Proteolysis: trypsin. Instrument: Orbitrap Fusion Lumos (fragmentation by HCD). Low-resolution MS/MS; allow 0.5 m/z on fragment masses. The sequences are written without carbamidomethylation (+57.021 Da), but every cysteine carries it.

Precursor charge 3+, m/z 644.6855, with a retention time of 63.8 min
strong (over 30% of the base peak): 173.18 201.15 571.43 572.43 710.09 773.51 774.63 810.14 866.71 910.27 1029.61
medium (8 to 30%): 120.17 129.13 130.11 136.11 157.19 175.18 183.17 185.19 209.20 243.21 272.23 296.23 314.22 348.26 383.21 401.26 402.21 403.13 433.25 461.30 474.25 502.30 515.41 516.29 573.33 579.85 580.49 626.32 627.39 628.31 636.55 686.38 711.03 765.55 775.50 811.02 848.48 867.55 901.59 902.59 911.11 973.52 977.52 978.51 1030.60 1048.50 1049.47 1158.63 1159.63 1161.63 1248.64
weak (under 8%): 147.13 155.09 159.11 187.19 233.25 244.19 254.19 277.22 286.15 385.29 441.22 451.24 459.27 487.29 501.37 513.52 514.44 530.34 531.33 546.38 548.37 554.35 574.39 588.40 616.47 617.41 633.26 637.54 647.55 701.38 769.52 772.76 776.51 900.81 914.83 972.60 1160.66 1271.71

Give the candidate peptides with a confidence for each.
LSLAEFIEGAKSDPSIVR
P(correct): 0.99

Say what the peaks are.
120.17 (F immonium), 157.19 (y1-H2O), 173.18 (a2), 175.18 (y1), 183.17 (b2-H2O), 201.15 (b2), 296.23 (b3-H2O), 314.22 (b3), 385.29 (b4), 515.41 (y10^2), 554.35 (y5-NH3), 571.43 (y5), 572.43 (y5 isotope), 579.85 (y11^2), 580.49 (b11^2), 627.39 (y12-H2O^2), 636.55 (y12^2), 686.38 (y6), 710.09 (y13^2), 773.51 (y7), 774.63 (y14^2), 810.14 (y15^2), 866.71 (y16^2), 901.59 (y8), 902.59 (y8 isotope), 910.27 (y17^2), 972.60 (y9), 1029.61 (y10), 1030.60 (y10 isotope), 1158.63 (y11), 1271.71 (y12)

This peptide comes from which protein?
EF-hand domain-containing protein (A0A913YF21), residues 164 to 181.